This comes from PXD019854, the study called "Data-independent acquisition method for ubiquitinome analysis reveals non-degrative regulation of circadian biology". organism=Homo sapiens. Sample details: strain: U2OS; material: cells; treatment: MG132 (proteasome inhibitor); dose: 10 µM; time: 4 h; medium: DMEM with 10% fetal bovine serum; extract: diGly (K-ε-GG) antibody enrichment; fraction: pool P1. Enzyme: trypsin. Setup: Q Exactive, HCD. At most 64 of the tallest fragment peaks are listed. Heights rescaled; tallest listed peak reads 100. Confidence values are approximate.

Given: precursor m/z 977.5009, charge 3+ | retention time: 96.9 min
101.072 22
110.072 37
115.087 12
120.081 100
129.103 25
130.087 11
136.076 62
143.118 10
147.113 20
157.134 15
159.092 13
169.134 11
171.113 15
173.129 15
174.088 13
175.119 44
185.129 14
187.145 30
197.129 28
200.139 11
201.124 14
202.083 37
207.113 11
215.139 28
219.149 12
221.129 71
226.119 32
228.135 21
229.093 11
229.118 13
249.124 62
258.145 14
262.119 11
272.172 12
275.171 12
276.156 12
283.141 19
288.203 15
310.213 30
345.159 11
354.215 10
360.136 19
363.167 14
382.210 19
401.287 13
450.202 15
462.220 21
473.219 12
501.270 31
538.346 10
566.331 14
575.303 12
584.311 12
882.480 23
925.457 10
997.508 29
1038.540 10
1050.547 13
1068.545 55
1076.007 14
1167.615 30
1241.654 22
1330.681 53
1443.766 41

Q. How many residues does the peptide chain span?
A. 26 residues.

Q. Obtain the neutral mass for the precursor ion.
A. By the relation M = (m/z − 1.00728) × 3, M is 2929.481 Da.

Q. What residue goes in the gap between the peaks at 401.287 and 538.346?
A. Between the peaks lies a gap of 137.059, matching histidine (H), for which the residue mass is 137.059.

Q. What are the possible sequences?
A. TFNSPQGVAIMNNIIYVADTENHLIR (99%)

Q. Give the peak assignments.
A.
mz,ion
175.119,y1+
288.203,y2+
401.287,y3+
538.346,y4+
882.480,y7+
997.508,y8+
1068.545,y9+
1167.615,y10+
584.311,y10++
1330.681,y11+
1443.766,y12+
1050.547,y18++
249.124,b2+
363.167,b3+
450.202,b4+
575.303,y10-H2O++
345.159,b3-H2O+
221.129,a2+
143.118,internal VA-CO
157.134,internal AI-CO
171.113,internal VA
174.088,internal NS-CO
185.129,internal AI
200.139,internal NI-CO
202.083,internal NS
226.119,internal PQ
228.135,internal NI
229.093,internal NN
262.119,internal FN
283.141,internal PQG
360.136,internal MNN
382.210,internal PQGV
473.219,internal IMNN
566.331,internal PQGVAI
101.072,imm(Q)
110.072,imm(H)
120.081,imm(F)
136.076,imm(Y)